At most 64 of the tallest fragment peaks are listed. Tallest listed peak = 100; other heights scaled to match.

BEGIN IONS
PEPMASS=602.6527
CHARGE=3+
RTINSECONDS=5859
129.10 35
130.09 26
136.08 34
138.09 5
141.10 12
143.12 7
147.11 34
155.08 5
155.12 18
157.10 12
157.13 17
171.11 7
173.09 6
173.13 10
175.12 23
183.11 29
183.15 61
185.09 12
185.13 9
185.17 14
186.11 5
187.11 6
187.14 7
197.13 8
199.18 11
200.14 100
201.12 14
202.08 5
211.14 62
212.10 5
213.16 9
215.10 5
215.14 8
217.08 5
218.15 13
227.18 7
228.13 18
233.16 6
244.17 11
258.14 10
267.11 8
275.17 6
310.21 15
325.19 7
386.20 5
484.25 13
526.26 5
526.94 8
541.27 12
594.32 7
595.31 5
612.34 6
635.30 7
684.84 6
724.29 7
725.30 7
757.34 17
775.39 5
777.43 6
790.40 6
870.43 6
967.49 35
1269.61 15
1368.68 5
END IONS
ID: NLPLVSNTPLSEHEQK
Certainty: confident, 99%
Alternatives: none
Modifications: none
Chemical formula: C78H128N22O27
Calculated mass: 1804.9319 Da
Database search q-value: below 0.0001
Protein's organism: Caenorhabditis elegans
Order not shown by the fragments: N1-L2, S6-T8, S11-E12, H13-E14
Labelled peaks: a2 at 200.14; y1-18 at 129.10; y8 at 967.49; y1 at 147.11; y1-17 at 130.09; b2 at 228.13; y6 at 757.34; y11 at 1269.61; internal-PLV at 310.21; y8(2+) at 484.25; y4 at 541.27; y2-17 at 258.14; y14(3+) at 526.94; b3 at 325.19; y11(2+) at 635.30; y7 at 870.43; y2 at 275.17; internal-PLVSNT at 612.34; y12(2+) at 684.84; y9-17(2+) at 526.26; y2(2+) at 138.09; y3-18 at 386.20; y12 at 1368.68

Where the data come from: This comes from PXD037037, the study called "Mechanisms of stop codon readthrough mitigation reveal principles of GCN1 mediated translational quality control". Species listed for the study: Caenorhabditis elegans and Homo sapiens. The peptides result from digestion with trypsin. Instrument used: Q Exactive HF. Fragmentation used: HCD.